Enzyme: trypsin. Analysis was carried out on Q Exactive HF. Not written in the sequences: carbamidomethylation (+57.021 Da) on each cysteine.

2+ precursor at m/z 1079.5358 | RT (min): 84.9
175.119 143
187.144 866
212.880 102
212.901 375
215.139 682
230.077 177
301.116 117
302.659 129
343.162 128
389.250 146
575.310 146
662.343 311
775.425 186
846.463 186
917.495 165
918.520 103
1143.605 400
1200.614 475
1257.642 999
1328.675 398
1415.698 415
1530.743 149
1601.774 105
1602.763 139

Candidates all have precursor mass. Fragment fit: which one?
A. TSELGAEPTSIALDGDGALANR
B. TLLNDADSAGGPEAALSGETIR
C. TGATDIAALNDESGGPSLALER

Answer: B

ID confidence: near certain, 99%
Fragment ions:
175.119: y1
187.144: a2
215.139: b2
230.077: int ND
301.116: int NDA
343.162: int LND
389.250: y3
575.310: y5
662.343: y6
775.425: y7
846.463: y8
917.495: y9
1143.605: y11
1200.614: y12
1257.642: y13
1328.675: y14
1415.698: y15
1530.743: y16
1601.774: y17